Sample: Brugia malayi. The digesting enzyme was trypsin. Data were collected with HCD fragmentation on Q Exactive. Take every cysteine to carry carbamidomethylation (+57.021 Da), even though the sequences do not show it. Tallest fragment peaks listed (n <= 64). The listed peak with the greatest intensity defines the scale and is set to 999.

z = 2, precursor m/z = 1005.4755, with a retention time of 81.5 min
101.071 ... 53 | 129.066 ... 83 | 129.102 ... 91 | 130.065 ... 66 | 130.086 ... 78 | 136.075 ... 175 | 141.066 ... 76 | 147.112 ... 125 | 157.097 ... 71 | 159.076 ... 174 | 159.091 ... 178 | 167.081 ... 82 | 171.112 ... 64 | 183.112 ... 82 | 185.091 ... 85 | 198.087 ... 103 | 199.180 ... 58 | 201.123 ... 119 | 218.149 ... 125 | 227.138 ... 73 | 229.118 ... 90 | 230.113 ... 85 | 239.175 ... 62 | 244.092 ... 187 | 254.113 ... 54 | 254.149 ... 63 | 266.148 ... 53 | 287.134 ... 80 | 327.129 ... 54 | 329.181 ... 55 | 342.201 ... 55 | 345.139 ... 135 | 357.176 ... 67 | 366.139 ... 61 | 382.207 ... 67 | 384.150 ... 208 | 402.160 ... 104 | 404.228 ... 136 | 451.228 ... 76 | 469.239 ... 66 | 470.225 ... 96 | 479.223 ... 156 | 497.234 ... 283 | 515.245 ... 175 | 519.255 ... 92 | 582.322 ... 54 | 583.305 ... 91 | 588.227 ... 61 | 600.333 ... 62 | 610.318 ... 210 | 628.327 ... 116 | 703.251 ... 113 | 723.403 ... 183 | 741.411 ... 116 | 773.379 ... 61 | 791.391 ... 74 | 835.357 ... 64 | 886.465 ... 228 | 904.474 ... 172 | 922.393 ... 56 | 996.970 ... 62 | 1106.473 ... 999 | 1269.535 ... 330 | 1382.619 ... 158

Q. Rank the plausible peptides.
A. LGTGADILYPSSGGSDDWAK
Match probability: 0.99
Not ruled out: none

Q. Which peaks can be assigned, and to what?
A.
int. GA-CO: 101.071
int. GA: 129.066
y1-H2O: 129.102
y1-NH3: 130.086
Imm-Y: 136.075
int. GT-H2O: 141.066
y1: 147.112
int. PS-CO: 157.097
int. GT: 159.076
Imm-W: 159.091
int. PS-H2O: 167.081
b2: 171.112
int. PS: 185.091
y2-NH3: 201.123
y2: 218.149
int. DI: 229.118
int. TGA: 230.113
int. GAD: 244.092
b3-H2O: 254.149
int. GTGA: 287.134
b4: 329.181
int. DIL: 342.201
int. TGAD: 345.139
int. GADI: 357.176
b5-H2O: 382.207
y3: 404.228
b6-H2O: 497.234
b6: 515.245
y4: 519.255
a7: 600.333
b7-H2O: 610.318
b7: 628.327
b8-H2O: 723.403
b8: 741.411
y8: 835.357
b9-H2O: 886.465
b9: 904.474
y9: 922.393
y11: 1106.473
y12: 1269.535
y13: 1382.619

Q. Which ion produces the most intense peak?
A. What appears at m/z 1106.473 is y11, namely the last 11 residues (PSSGGSDDWAK), charge 1+.

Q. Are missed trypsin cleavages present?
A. Zero.

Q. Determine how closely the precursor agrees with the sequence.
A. By calculation the m/z is 1005.4762, which means an error of -0.7 ppm.